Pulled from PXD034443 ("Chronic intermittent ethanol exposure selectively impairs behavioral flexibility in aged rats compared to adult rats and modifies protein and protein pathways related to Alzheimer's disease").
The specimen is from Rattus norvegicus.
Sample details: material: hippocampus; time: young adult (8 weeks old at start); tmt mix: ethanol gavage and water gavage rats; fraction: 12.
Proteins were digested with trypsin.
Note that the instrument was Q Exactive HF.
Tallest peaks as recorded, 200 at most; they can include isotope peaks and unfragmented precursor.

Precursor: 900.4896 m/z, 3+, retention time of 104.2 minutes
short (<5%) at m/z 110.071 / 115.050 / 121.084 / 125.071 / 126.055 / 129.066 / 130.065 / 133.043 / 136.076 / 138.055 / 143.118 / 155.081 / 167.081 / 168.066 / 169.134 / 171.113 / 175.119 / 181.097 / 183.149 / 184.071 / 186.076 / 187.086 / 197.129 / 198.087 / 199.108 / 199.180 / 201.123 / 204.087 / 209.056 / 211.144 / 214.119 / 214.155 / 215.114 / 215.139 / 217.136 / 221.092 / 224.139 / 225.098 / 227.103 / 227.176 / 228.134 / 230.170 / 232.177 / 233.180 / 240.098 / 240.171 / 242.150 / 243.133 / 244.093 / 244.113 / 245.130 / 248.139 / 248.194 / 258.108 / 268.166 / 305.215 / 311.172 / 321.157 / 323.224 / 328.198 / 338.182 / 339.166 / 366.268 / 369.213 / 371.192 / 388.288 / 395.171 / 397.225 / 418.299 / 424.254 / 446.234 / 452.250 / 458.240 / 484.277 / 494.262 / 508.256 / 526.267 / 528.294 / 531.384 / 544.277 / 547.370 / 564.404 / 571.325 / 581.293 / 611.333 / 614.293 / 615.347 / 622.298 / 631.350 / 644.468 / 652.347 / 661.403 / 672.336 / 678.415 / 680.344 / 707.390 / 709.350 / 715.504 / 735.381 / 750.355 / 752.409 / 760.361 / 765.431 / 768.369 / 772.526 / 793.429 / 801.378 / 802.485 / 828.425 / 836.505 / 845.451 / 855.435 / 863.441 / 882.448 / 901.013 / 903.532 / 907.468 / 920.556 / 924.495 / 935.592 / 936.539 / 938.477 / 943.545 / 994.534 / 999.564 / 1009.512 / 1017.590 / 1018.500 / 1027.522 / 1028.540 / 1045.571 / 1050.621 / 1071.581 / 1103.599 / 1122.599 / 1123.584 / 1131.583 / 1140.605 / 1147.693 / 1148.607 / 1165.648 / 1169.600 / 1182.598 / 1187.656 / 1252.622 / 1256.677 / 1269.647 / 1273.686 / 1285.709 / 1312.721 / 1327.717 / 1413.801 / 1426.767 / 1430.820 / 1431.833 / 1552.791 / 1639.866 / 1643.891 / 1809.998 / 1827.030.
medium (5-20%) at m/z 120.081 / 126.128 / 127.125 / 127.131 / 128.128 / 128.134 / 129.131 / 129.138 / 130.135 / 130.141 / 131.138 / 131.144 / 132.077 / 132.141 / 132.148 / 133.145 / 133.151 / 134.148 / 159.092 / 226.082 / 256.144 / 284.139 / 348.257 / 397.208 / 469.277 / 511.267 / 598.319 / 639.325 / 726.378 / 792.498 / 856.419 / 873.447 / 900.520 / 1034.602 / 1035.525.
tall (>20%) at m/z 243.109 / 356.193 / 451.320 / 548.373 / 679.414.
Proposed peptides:
1. NQLLEQFPGIEPWLNQIMPK(tmtpro) (99%)
Modifications: a TMTpro tag on K20 | Chemical formula: C119[13C]7H196N28[15N]2O33S | Mass error: -0.3 ppm | Explained intensity: 74% | Bonds covered: 16 of 19 | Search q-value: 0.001 | Protein: Malignant T-cell-amplified sequence 1 (Mcts1, Q4G009) | Residues: 28-47 | Neutral mass: 2698.447 Da | Order not fixed by the main ion series: N1-Q2, P8-G9, P12-W13
Annotation:
mz,ion
120.081,imm F
121.084,imm F isotope
126.128,reporter ion
127.125,reporter ion
127.131,reporter ion
128.128,reporter ion
128.134,reporter ion
129.131,reporter ion
129.138,reporter ion
130.135,reporter ion
130.141,reporter ion
131.138,reporter ion
131.144,reporter ion
132.141,reporter ion
132.148,reporter ion
133.145,reporter ion
133.151,reporter ion
134.148,reporter ion
143.118,internal GI-CO
155.081,internal PG
159.092,imm W
171.113,internal GI
199.108,internal EP-CO
199.180,internal LL-CO
214.155,internal QL-CO
215.114,a2+
215.139,internal LE-CO
217.136,internal FP-CO
225.098,b2-H2O+
226.082,b2-NH3+
227.103,internal EP
227.176,internal LL
228.134,internal LN
240.098,internal EQ-H2O
242.150,internal QL
243.109,b2+
243.133,internal LE
244.113,b2+ isotope
245.130,internal FP
256.144,internal PW-CO
258.108,internal EQ
268.166,internal PGI
284.139,internal PW
305.215,cleaved tag
328.198,a3+
338.182,b3-H2O+
339.166,b3-NH3+
356.193,b3+
371.192,internal LEQ
397.208,internal PGIE
397.225,internal PWL
451.320,y1+
452.250,b4-NH3+
469.277,b4+
484.277,internal QLLE
494.262,internal PGIEP
511.267,internal PWLN
526.267,internal IEPW
548.373,y2+
581.293,b5-NH3+
598.319,b5+
639.325,internal PWLNQ
661.403,y3-H2O+
679.414,y3+
680.344,internal PGIEPW
709.350,b6-NH3+
726.378,b6+
752.409,internal PWLNQI
792.498,y4+
845.451,a7+
855.435,b7-H2O+
856.419,b7-NH3+
873.447,b7+
903.532,y5-NH3+
920.556,y5+
1009.512,b9-H2O+
1027.522,b9+
1034.602,y6+
1122.599,b10-H2O+
1123.584,b10-NH3+
1140.605,b10+
1147.693,y7+
1252.622,b11-NH3+
1269.647,b11+
1413.801,y9-NH3+
1430.820,y9+
1431.833,y9+ isotope
1552.791,b13+
1809.998,y13-NH3+
1827.030,y13+